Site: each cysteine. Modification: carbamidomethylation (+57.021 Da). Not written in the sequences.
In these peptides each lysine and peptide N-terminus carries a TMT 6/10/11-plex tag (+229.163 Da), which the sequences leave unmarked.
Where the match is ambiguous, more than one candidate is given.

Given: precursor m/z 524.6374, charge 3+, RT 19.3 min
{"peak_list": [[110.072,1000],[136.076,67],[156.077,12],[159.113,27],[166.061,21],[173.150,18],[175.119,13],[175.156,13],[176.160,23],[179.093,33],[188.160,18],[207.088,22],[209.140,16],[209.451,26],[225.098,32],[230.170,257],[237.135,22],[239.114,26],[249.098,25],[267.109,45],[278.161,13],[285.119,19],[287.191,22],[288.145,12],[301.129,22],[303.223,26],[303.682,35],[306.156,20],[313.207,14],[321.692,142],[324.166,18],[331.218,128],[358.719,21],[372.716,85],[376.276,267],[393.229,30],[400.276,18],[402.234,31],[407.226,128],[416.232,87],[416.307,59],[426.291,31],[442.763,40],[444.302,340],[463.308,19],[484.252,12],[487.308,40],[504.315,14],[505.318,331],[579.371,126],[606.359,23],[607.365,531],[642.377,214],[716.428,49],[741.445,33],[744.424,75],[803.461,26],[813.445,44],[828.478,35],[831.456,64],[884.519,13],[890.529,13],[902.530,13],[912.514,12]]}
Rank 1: TLYHSVHEK
Posterior probability: 0.99
Modifications: only the fixed ones | Precursor mass error: +1.9 ppm | Share of listed intensity explained: 89% | Bonds covered: 8 of 8 | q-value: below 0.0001 | From protein: Persulfide dioxygenase ETHE1, mitochondrial (ETHE1, O95571) | Location: 173-181 | Species: Homo sapiens | Neutral mass: 1570.890 Da
Fragment ions:
imm H: 110.07
imm Y: 136.08
internal-HS-H2O: 207.09
internal-VH-CO: 209.14
internal-HS: 225.10
whole tag: 230.17
internal-VH: 237.14
internal-HE-CO: 239.11
internal-HE-H2O: 249.10
internal-HE: 267.11
internal-YH: 301.13
a1: 303.22
internal-HSV-H2O: 306.16
y3²⁺: 321.69
internal-HSV: 324.17
b1: 331.22
b4²⁺: 372.72
y1: 376.28
b5-H2O²⁺: 407.23
b5²⁺: 416.23
a2: 416.31
b2-H2O: 426.29
b2: 444.30
y2-H2O: 487.31
y2: 505.32
a3: 579.37
b3: 607.37
y3: 642.38
a4: 716.43
y4: 741.45
b4: 744.42
a5: 803.46
b5-H2O: 813.45
y5: 828.48
b5: 831.46
b6-H2O: 912.51

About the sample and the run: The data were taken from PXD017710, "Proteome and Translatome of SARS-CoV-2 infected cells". The sample originates from Homo sapiens. Sample details: run type: fraction series; material: cells; fraction: 7. Proteolysis: trypsin. Instrument used: Q Exactive HF. Fragmentation used: HCD.